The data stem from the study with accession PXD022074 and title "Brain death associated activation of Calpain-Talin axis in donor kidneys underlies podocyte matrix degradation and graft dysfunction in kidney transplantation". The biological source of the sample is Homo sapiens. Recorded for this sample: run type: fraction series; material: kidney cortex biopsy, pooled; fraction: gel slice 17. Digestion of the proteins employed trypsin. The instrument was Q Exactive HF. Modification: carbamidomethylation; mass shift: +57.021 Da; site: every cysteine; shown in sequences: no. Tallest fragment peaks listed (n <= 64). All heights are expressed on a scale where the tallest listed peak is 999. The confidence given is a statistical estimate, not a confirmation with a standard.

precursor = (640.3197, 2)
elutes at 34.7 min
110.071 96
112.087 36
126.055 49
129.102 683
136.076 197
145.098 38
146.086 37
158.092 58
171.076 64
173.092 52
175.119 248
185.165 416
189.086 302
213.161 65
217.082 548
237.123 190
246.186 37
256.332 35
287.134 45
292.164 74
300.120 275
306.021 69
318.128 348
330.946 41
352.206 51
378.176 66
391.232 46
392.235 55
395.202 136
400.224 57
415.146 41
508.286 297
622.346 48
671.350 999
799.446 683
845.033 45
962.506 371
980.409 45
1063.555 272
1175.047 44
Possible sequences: {"SETYKYLYGR": 0.99}
Modifications: none | Chemical formula: C59H86N14O18 | Intensity explained: 68% | From protein: Ras suppressor protein 1 (RSU1, Q15404) | Position in protein: 239-248 | Protein's organism: Homo sapiens | Observed mass: 1278.625 Da | Residues whose order the peaks leave open: S1-E2, Y8-G9
Fragment ions: 671.350 [y5] | 799.446 [y6] | 217.082 [b2] | 962.506 [y7] | 318.128 [b3] | 189.086 [a2] | 508.286 [y4] | 300.120 [b3-H2O] | 1063.555 [y8] | 175.119 [y1] | 136.076 [Y immonium] | 395.202 [y3] | 292.164 [internal-YK] | 378.176 [y3-NH3] | 158.092 [y1-NH3] | 400.224 [y6^2] | 112.087 [R-NH3 immonium]